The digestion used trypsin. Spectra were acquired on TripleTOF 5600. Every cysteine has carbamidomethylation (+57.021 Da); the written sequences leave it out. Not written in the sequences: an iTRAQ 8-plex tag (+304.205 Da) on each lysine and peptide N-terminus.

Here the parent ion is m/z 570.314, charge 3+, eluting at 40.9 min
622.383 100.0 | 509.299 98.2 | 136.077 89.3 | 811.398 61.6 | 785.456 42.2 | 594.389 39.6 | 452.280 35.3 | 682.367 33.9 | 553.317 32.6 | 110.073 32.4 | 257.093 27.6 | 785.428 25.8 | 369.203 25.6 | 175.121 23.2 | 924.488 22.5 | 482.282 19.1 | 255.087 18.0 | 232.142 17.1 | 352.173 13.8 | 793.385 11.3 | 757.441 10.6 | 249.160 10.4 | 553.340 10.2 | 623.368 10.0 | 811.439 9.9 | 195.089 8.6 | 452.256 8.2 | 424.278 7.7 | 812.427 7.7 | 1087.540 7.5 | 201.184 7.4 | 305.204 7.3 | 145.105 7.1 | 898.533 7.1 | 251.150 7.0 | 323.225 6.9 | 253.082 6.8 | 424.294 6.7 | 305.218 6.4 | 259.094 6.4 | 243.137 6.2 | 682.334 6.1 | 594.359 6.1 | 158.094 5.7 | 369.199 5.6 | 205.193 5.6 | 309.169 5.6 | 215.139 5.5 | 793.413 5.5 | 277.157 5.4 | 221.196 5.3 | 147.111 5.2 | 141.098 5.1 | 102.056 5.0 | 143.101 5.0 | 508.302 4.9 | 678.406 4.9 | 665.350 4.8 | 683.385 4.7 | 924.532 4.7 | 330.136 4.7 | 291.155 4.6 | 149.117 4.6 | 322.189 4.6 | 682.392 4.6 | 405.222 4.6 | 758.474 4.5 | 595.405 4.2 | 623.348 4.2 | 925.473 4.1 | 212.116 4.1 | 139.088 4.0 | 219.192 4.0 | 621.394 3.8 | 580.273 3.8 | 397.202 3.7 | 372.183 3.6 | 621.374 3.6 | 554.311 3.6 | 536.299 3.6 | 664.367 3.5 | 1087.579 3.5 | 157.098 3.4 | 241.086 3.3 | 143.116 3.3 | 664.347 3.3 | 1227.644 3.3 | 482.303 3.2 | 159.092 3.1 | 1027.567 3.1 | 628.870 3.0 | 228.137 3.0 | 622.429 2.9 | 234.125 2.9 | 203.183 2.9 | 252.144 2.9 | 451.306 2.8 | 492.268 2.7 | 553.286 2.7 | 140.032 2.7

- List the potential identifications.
  FGLYIEEALHGR (high)

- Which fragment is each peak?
  102.056 -> imm. E; 110.073 -> imm. H; 136.077 -> imm. Y; 158.094 -> y1-NH3; 175.121 -> y1; 195.089 -> HG internal; 232.142 -> y2; 251.150 -> LH internal; 259.094 -> EE internal; 322.189 -> ALH internal; 352.173 -> y3-NH3; 369.199 -> y3; 397.202 -> y7-H2O^2; 424.294 -> a1; 452.280 -> b1; 482.282 -> y4; 509.299 -> b2; 536.299 -> y5-NH3; 553.317 -> y5; 594.389 -> a3; 622.383 -> b3; 664.347 -> y6-H2O; 682.367 -> y6; 785.456 -> b4; 793.385 -> y7-H2O; 811.398 -> y7; 898.533 -> b5; 924.488 -> y8; 1027.567 -> b6; 1087.540 -> y9; 1227.644 -> b8

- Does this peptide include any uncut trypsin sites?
  None.

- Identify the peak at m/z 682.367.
  The peak at m/z 682.367 is assigned to y6, which represents the last 6 residues (EALHGR), charge 1+.

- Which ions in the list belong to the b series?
  b1, b2, b3, b4, b5, b6 and b8.

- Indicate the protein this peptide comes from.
  glucuronosyltransferase (UGT3A2, A0ABI7Y1P7), residues 91 to 102.